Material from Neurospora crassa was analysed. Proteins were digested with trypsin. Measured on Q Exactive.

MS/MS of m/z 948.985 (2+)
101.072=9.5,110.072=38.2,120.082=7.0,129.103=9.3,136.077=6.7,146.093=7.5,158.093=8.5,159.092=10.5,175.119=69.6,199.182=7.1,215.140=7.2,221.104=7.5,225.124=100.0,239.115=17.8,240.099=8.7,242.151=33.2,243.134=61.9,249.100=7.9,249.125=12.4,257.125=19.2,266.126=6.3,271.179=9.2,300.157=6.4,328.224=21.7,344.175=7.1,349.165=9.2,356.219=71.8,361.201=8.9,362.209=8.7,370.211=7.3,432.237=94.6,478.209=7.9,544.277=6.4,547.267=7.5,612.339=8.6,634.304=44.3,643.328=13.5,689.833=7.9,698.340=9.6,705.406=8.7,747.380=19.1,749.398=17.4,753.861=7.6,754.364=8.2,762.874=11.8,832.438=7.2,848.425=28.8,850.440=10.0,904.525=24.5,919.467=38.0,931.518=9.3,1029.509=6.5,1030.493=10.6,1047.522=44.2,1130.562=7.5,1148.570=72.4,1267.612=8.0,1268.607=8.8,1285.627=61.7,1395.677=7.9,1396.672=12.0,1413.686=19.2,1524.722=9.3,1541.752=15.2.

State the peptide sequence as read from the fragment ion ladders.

Since the precursor at m/z 948.985 has charge 2+, its neutral mass is 1895.955 Da.

The y series is read from the C-terminus and starts from water plus a proton (19.018):
y1 175.119: +156.101 = R
y2 361.201: +186.082 = W
y3 432.237: +71.036 = A
y4 547.267: +115.030 = D
y5 634.304: +87.037 = S
y6 747.380: +113.076 = L/I
y7 848.425: +101.045 = T
y8 919.467: +71.042 = A
y9 1047.522: +128.055 = Q
y10 1148.570: +101.048 = T
y11 1285.627: +137.057 = H
y12 1413.686: +128.059 = Q
y13 1541.752: +128.066 = Q
Mass difference, last y ion to MH+: 355.21 = a gap (residues unknown)

b series, read from the N-terminus, beginning at a proton (1.007):
b2 243.134: +242.127 = a gap that may be E + L/I, or K + N (this step gives no order)
b3 356.219: +113.085 = L/I
b5 612.339: +256.120 = maybe Q + Q
b6 749.398: +137.059 = H
b7 850.440: +101.042 = T

Together the steps give [242.127 Da]LQQHTQATLSDAWR, with each open stretch written as its mass. Leu and Ile weigh the same, so both are written L.

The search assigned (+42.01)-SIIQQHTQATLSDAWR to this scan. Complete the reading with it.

- (+42.01)-SI: calculated 242.127, observed 242.127
Its calculated mass is 1895.949 Da, and the precursor gives 1895.955.

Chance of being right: 0.99
Peak assignments:
| m/z | ion |
|---|---|
| 175.119 | y1 |
| 361.201 | y2 |
| 432.237 | y3 |
| 547.267 | y4 |
| 634.304 | y5 |
| 747.380 | y6 |
| 848.425 | y7 |
| 919.467 | y8 |
| 1047.522 | y9 |
| 1148.570 | y10 |
| 1285.627 | y11 |
| 643.328 | y11++ |
| 1413.686 | y12 |
| 1541.752 | y13 |
| 243.134 | b2 |
| 356.219 | b3 |
| 612.339 | b5 |
| 749.398 | b6 |
| 850.440 | b7 |
| 158.093 | y1-NH3 |
| 344.175 | y2-NH3 |
| 1029.509 | y9-H2O |
| 1030.493 | y9-NH3 |
| 1130.562 | y10-H2O |
| 1267.612 | y11-H2O |
| 1268.607 | y11-NH3 |
| 1395.677 | y12-H2O |
| 1396.672 | y12-NH3 |
| 698.340 | y12-H2O++ |
| 1524.722 | y13-NH3 |
| 762.874 | y13-NH3++ |
| 225.124 | b2-H2O |
| 832.438 | b7-H2O |
| 215.140 | a2 |
| 328.224 | a3 |
| 221.104 | internal-HT-H2O |
| 239.115 | internal-HT |
| 242.151 | internal-IQ |
| 257.125 | internal-QQ |
| 266.126 | internal-QH |
| 370.211 | internal-IQQ |
| 101.072 | immonium Q |
| 110.072 | immonium H |
| 159.092 | immonium W |